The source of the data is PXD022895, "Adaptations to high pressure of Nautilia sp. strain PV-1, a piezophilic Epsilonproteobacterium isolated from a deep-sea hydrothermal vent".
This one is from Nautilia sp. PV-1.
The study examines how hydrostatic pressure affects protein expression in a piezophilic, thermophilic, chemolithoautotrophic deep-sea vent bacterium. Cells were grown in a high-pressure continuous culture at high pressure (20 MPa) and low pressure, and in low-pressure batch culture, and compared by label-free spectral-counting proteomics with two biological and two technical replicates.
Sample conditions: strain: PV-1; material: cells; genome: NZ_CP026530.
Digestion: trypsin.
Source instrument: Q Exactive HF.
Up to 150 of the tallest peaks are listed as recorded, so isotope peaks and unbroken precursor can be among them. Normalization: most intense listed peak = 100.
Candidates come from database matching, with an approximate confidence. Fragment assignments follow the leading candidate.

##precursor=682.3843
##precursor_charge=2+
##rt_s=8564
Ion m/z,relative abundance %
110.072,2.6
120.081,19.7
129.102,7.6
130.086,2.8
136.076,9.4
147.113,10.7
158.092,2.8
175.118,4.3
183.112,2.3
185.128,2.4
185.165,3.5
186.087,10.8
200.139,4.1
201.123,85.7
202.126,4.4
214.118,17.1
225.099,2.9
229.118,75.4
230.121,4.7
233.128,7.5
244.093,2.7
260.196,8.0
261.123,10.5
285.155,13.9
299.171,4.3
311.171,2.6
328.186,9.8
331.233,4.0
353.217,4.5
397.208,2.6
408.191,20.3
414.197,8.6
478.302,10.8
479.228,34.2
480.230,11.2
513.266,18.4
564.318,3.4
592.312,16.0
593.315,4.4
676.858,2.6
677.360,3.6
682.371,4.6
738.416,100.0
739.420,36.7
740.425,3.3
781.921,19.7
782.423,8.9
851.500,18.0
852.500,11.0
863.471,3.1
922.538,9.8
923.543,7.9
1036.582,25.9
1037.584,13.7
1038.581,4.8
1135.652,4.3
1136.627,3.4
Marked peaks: 120.081 imm F; 129.102 y1-H2O; 130.086 y1-NH3; 136.076 imm Y; 147.113 y1; 158.092 int(NA-CO); 185.128 int(AI); 186.087 int(NA); 201.123 a2; 202.126 a2 M+1; 214.118 int(VN); 229.118 b2; 230.121 b2 M+1; 233.128 int(PY-CO); 260.196 y2; 261.123 int(PY); 285.155 int(VNA); 299.171 int(NAI); 328.186 b3; 331.233 y3; 408.191 int(PYF); 478.302 y4; 479.228 int(PYFA); 480.230 int(PYFA) M+1; 513.266 b5; 592.312 int(PYFAI); 593.315 int(PYFAI) M+1; 738.416 y6; 739.420 y6 M+1; 740.425 y6 M+2; 851.500 y7; 852.500 y7 M+1; 922.538 y8; 923.543 y8 M+1; 1036.582 y9; 1037.584 y9 M+1; 1038.581 y9 M+2; 1135.652 y10
Leading candidate: DLVNAIPYFAIK
ID confidence: 99%
PTMs: none
Error: -0.5 ppm
Bonds covered: 9 of 11
Precursor neutral mass: 1362.754 Da